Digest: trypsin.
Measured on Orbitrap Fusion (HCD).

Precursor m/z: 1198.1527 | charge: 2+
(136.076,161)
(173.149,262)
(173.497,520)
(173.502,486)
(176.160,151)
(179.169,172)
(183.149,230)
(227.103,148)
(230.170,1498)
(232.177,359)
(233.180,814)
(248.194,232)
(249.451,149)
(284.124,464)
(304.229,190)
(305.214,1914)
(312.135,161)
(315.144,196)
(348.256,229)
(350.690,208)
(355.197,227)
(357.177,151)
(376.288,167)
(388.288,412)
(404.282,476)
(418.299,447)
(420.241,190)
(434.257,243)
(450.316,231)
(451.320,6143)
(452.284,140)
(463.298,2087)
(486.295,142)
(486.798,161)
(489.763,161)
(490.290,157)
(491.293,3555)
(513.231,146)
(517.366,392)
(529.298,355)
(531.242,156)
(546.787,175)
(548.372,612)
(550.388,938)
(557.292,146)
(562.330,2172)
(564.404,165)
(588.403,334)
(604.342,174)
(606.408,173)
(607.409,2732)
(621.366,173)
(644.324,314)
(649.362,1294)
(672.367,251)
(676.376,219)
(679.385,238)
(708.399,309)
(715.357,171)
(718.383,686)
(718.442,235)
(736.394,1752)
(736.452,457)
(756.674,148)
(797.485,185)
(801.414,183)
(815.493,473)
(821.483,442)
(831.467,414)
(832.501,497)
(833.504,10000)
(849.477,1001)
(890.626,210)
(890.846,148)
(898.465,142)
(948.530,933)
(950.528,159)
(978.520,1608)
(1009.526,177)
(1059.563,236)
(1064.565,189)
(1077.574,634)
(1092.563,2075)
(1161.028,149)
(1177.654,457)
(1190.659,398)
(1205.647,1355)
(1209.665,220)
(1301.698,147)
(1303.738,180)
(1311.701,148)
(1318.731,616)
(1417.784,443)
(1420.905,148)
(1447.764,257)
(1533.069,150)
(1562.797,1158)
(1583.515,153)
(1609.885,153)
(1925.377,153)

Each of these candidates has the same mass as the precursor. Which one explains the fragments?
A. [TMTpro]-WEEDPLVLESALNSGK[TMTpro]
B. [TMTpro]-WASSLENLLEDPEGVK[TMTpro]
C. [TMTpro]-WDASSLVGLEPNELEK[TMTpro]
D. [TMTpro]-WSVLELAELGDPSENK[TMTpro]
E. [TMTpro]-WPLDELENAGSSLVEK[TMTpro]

Candidate B. Matched ions (b and y): 2 for A, 21 for B, 2 for C, 2 for D and 2 for E.

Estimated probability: 0.99
Explained peaks:
227.103,PE internal
284.124,PEG internal
305.214,whole tag
357.177,LEN internal
451.320,y1
463.298,a1
491.293,b1
550.388,y2
562.330,b2
607.409,y3
621.366,a3
649.362,b3
708.399,a4
718.383,b4-H2O
718.442,y4-H2O
736.394,b4
736.452,y4
815.493,y5-H2O
821.483,a5
831.467,b5-H2O
833.504,y5
849.477,b5
948.530,y6
950.528,a6
978.520,b6
1059.563,y7-H2O
1064.565,a7
1077.574,y7
1092.563,b7
1177.654,a8
1190.659,y8
1205.647,b8
1301.698,b9-NH3
1303.738,y9
1318.731,b9
1417.784,y10
1447.764,b10
1562.797,b11